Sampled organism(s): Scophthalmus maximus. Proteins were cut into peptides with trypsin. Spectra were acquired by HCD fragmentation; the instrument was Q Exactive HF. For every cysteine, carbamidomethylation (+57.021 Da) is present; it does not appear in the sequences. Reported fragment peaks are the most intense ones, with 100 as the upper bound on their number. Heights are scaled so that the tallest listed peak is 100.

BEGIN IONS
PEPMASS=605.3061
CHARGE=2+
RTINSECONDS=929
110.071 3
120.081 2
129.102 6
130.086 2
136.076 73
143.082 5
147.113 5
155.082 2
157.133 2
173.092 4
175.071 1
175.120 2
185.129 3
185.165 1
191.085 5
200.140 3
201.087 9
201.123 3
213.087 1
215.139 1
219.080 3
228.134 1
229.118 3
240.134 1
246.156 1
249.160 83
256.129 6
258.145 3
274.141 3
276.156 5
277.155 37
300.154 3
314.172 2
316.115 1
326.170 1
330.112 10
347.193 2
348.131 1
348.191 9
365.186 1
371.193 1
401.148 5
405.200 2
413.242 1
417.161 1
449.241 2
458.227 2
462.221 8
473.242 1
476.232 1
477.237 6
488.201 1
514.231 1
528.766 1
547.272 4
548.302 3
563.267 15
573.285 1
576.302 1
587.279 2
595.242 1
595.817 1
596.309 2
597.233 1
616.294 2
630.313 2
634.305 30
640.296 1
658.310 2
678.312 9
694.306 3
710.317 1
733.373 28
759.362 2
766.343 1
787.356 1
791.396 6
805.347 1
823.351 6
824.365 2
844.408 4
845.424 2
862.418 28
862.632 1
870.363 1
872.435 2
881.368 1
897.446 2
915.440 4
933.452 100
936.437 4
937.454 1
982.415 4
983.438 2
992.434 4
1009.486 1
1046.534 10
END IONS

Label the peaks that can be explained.
| m/z | ion |
|---|---|
| 147.113 | y1 |
| 276.156 | y2 |
| 405.200 | y3 |
| 462.221 | y4 |
| 563.267 | y5 |
| 634.305 | y6 |
| 733.373 | y7 |
| 862.418 | y8 |
| 933.452 | y9 |
| 1046.534 | y10 |
| 277.155 | b2 |
| 348.191 | b3 |
| 477.237 | b4 |
| 576.302 | b5 |
| 129.102 | y1-H2O |
| 130.086 | y1-NH3 |
| 258.145 | y2-H2O |
| 616.294 | y6-H2O |
| 844.408 | y8-H2O |
| 915.440 | y9-H2O |
| 458.227 | y9-H2O++ |
| 249.160 | a2 |
| 449.241 | a4 |
| 155.082 | AT-H2O internal |
| 157.133 | LA-CO internal |
| 173.092 | AT internal |
| 185.129 | LA internal |
| 201.087 | AE internal |
| 201.123 | EV-CO internal |
| 229.118 | EV internal |
| 300.154 | AEV internal |
| 314.172 | LAE internal |
| 316.115 | GEE internal |
| 371.193 | AEVA internal |
| 413.242 | LAEV internal |
| 417.161 | TGEE internal |
| 136.076 | imm(Y) |

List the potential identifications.
  YLAEVATGEEK, probability 99%

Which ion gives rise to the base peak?
The annotation at m/z 933.452 is y9, which stands for the last 9 residues (AEVATGEEK), charge 1+.

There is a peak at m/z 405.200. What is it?
m/z 405.200 is due to y3, that is, the last 3 residues (EEK), charge 1+.

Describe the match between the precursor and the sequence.
The error is +4.3 ppm, given a calculated m/z of 605.3035.

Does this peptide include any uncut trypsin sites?
None were missed.